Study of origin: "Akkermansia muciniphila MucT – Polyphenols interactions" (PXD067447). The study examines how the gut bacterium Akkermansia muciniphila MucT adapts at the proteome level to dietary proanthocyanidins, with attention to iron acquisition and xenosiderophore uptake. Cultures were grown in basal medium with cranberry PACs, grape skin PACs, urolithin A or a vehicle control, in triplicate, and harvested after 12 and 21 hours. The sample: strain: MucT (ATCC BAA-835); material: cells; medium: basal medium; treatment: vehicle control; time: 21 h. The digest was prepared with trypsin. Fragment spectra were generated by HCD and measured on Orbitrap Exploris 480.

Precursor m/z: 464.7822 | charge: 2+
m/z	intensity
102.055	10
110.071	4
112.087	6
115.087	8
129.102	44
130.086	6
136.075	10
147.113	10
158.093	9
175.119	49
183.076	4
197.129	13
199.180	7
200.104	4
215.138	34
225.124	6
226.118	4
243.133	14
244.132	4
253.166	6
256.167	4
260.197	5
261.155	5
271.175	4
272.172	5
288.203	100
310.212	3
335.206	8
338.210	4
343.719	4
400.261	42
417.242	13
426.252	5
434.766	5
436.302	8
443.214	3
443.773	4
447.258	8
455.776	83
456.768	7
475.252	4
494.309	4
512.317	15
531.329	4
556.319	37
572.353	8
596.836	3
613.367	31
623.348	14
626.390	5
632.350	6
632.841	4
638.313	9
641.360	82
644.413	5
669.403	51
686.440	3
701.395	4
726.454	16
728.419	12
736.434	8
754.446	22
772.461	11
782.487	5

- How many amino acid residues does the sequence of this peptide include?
  7 residues long.

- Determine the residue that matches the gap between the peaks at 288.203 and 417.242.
  For a gap of 129.039, the match is glutamate (E), with residue mass 129.043.

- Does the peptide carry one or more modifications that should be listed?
  No, there is none to report.

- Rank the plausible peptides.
  ELIREIR
Posterior probability: 90%

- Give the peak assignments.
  {"y1": 175.119, "y2": 288.203, "y3": 417.242, "y5": 686.440, "y5 2+": 343.719, "y6 2+": 400.261, "b2": 243.133, "b4": 512.317, "b5": 641.360, "b6": 754.446, "y1-NH3": 158.093, "y2-NH3": 271.175, "y4-NH3": 556.319, "y5-NH3": 669.403, "y5-NH3 2+": 335.206, "y6-NH3": 782.487, "b2-H2O": 225.124, "b3-H2O": 338.210, "b4-H2O": 494.309, "b5-H2O": 623.348, "b6-H2O": 736.434, "a1": 102.055, "a2": 215.138, "a5": 613.367, "a6": 726.454, "parent-H2O 2+": 455.776, "R-NH3 immonium": 112.087}

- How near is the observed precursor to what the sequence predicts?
  The computed m/z is 464.7824; the error is therefore -0.3 ppm.

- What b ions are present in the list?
  b2, b4, b5 and b6.

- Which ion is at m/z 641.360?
  The m/z 641.360 peak is b5, meaning the first 5 residues (ELIRE), charge 1+.

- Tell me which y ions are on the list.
  y1, y2, y3, y5 and y6.